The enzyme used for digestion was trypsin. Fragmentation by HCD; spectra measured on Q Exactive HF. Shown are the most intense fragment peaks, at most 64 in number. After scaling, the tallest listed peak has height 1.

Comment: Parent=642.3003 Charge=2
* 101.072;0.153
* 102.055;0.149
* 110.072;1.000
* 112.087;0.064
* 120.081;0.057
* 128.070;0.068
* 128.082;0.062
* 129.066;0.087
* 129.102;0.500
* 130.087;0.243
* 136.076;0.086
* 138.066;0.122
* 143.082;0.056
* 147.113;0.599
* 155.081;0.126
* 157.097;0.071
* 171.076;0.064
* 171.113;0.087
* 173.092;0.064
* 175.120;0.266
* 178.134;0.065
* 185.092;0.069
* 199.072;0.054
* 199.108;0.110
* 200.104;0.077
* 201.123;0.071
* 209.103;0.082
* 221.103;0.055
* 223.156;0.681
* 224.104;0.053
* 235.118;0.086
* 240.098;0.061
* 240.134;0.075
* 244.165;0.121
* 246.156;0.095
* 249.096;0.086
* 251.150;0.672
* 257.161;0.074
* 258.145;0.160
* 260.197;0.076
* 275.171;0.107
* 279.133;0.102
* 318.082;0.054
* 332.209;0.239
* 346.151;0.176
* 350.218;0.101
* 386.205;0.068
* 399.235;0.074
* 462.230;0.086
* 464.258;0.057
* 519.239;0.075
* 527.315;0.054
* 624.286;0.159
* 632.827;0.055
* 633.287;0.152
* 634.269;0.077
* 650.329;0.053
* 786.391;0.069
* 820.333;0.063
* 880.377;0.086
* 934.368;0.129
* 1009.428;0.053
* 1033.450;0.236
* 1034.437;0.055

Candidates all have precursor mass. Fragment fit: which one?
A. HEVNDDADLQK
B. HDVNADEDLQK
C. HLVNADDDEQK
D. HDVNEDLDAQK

The answer is C, HLVNADDDEQK.

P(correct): 0.99
Explained peaks:
imm. Q: 101.072
imm. E: 102.055
imm. H: 110.072
y1-H2O: 129.102
y1-NH3: 130.087
y1: 147.113
a2: 223.156
b2: 251.150
y2-H2O: 257.161
y2-NH3: 258.145
y2: 275.171
b3-H2O: 332.209
b3: 350.218
y3-H2O: 386.205
b4: 464.258
y4: 519.239
parent-H2O++: 633.287
y5: 634.269
b6: 650.329
y7: 820.333
b8: 880.377
y8: 934.368
b9: 1009.428
y9: 1033.450